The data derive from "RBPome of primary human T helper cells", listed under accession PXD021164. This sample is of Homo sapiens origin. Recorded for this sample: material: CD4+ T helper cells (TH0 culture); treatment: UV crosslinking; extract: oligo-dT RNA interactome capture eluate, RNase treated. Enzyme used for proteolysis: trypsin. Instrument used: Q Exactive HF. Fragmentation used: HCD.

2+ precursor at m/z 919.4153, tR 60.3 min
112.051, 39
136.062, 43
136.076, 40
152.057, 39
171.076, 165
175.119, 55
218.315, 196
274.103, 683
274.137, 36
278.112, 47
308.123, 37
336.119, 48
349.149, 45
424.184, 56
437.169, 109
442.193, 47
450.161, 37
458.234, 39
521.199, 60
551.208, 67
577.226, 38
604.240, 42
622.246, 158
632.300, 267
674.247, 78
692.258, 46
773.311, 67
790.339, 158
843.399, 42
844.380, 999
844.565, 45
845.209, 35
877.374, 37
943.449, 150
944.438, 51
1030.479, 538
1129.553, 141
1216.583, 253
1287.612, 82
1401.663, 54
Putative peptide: [+57.0215]-TDYNASVSVPDSSGPER [about even] or TD[+57.0215]YNASVSVPDSSGPER [less likely]
Too few site-determining ions to place the modification firmly.
Peaks accounted for for the leading candidate:
| m/z | ion |
|---|---|
| 136.076 | imm. Y |
| 175.119 | y1 |
| 274.103 | b2 |
| 278.112 | YN internal |
| 349.149 | YNA internal |
| 437.169 | b3 |
| 458.234 | y4 |
| 551.208 | b4 |
| 604.240 | b5-H2O |
| 622.246 | b5 |
| 632.300 | y6 |
| 692.258 | b6-NH3 |
| 790.339 | b7-H2O |
| 844.380 | y8 |
| 877.374 | b8-H2O |
| 943.449 | y9 |
| 1030.479 | y10 |
| 1129.553 | y11 |
| 1216.583 | y12 |
| 1287.612 | y13 |
| 1401.663 | y14 |